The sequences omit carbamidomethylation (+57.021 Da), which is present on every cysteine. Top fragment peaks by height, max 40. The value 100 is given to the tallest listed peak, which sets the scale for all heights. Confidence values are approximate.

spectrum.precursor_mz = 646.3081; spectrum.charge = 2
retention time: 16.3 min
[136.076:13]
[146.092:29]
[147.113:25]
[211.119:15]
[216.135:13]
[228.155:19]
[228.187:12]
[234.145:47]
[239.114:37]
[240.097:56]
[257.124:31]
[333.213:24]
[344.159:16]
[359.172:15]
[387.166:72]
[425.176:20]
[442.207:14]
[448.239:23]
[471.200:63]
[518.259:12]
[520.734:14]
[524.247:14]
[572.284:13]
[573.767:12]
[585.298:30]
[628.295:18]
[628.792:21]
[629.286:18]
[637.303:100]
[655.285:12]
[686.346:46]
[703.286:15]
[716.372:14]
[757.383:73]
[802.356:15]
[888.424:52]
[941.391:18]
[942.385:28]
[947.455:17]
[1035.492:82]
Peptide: QQFMATHDVSK, probability 0.99
PTMs: none; Chemical formula: C55H86N16O18S; Monoisotopic mass: 1290.6027 Da; Precursor error: -0.8 ppm; Share of listed intensity explained: 74%; Bonds covered: 9 of 10; Source protein: Secretagogin (SCGN, F6VXU6); Protein's organism: Equus caballus; Neutral mass: 1290.602 Da
Annotated peaks:
[136.076:13] <?>
[146.092:29] <?>
[147.113:25] <y(1)>
[211.119:15] <?>
[216.135:13] <y(2)-H2O>
[228.155:19] <?>
[228.187:12] <?>
[234.145:47] <y(2)>
[239.114:37] <b(2)-H2O>
[240.097:56] <b(2)-NH3>
[257.124:31] <b(2)>
[333.213:24] <y(3)>
[344.159:16] <?>
[359.172:15] <?>
[387.166:72] <b(3)-NH3>
[425.176:20] <int(ATHD)>
[442.207:14] <?>
[448.239:23] <y(4)>
[471.200:63] <b(8)-H2O++>
[518.259:12] <?>
[520.734:14] <b(9)-H2O++>
[524.247:14] <?>
[572.284:13] <?>
[573.767:12] <y(10)-NH3++>
[585.298:30] <y(5)>
[628.295:18] <?>
[628.792:21] <?>
[629.286:18] <?>
[637.303:100] <prec-H2O++>
[655.285:12] <?>
[686.346:46] <y(6)>
[703.286:15] <?>
[716.372:14] <?>
[757.383:73] <y(7)>
[802.356:15] <?>
[888.424:52] <y(8)>
[941.391:18] <b(8)-H2O>
[942.385:28] <b(8)-NH3>
[947.455:17] <?>
[1035.492:82] <y(9)>

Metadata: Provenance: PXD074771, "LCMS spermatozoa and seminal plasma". Biological source: Equus caballus. Paired proteomic comparison of seminal plasma and spermatozoa fractions obtained from the same ejaculates of adult stallions. The aim is to compare abundance-based functional specialization between the two semen compartments. Recorded for this sample: material: seminal plasma. Enzyme: trypsin. Tandem mass spectra were obtained on Q Exactive HF by means of HCD fragmentation.